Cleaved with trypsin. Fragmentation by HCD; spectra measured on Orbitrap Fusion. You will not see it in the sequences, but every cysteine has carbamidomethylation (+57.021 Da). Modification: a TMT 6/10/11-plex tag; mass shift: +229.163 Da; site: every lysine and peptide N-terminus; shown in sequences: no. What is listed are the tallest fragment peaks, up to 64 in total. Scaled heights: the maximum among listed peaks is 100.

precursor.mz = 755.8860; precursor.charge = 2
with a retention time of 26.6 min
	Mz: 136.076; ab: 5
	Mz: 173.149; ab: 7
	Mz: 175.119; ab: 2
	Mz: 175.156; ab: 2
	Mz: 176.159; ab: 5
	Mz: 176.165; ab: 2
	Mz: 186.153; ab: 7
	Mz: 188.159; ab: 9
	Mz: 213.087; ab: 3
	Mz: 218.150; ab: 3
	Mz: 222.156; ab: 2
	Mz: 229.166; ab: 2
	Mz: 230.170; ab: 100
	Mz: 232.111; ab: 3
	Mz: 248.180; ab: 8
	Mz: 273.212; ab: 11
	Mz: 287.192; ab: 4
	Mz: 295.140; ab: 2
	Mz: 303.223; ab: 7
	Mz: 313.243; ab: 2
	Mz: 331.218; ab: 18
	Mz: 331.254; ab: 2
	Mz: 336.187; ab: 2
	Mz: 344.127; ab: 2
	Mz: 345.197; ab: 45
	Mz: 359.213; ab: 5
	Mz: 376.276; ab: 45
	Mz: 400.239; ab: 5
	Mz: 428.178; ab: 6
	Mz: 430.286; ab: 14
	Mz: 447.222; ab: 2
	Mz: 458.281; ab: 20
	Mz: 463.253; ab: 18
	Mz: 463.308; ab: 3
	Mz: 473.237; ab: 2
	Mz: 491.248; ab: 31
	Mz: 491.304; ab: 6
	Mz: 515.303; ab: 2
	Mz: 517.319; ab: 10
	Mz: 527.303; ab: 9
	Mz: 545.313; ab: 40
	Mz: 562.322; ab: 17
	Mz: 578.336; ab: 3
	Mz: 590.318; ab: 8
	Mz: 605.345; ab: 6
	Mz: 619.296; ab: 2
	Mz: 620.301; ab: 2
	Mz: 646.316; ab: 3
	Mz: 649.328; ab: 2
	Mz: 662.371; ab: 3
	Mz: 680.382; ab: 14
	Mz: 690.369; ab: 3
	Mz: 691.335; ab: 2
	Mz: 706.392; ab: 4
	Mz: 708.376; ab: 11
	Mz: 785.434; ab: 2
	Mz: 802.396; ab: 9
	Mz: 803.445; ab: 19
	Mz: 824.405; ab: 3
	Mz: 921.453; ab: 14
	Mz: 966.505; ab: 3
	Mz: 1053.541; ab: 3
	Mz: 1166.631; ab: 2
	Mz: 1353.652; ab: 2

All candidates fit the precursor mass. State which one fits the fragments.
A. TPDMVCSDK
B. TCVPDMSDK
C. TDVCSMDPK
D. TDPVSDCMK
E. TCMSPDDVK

The peptide is TCVPDMSDK (B).

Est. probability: 0.99
Identified fragments: 230.170 -> whole tag, 303.223 -> a1, 331.218 -> b1, 344.127 -> PDM internal, 376.276 -> y1, 463.253 -> a2, 473.237 -> b2-H2O, 491.248 -> b2, 491.304 -> y2, 562.322 -> a3, 578.336 -> y3, 590.318 -> b3, 802.396 -> b5, 824.405 -> y5, 921.453 -> y6
Apparently also in the isolation window: DLSYPTNDK (2+), giving 458.281 -> b2, 545.313 -> b3, 605.345 -> y3, 706.392 -> y4, 708.376 -> b4, 803.445 -> y5, 966.505 -> y6, 1053.541 -> y7, 1166.631 -> y8